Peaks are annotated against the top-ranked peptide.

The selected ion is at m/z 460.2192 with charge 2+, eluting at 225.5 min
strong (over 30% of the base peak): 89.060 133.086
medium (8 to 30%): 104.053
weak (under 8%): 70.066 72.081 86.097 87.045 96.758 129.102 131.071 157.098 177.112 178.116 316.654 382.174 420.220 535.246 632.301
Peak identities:
mz,ion
420.220,y4
535.246,y5 +D
632.301,y6 +P
316.654,y6++
382.174,y7++ +M
157.098,b2 +GV
129.102,a2
70.066,imm P
72.081,imm V
104.053,imm M
Peptide: GVMPDGTSR
Reliability: secure
Modified residues: none
Molecular formula: C36H62N12O14S
Calculated mass: 918.4229 Da
Share of listed intensity explained: 16%
Bonds covered: 4 of 8
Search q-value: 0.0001
Source protein: S-(hydroxymethyl)glutathione dehydrogenase (TRIADDRAFT_55892, B3RW57)
Residues whose order the peaks leave open: G1-V2, G6-R9

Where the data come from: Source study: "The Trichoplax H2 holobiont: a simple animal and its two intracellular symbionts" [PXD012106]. The sample was sourced from Trichoplax sp. H2. Proteolytic enzyme: trypsin. Tandem mass spectra were obtained on Q Exactive by means of HCD fragmentation.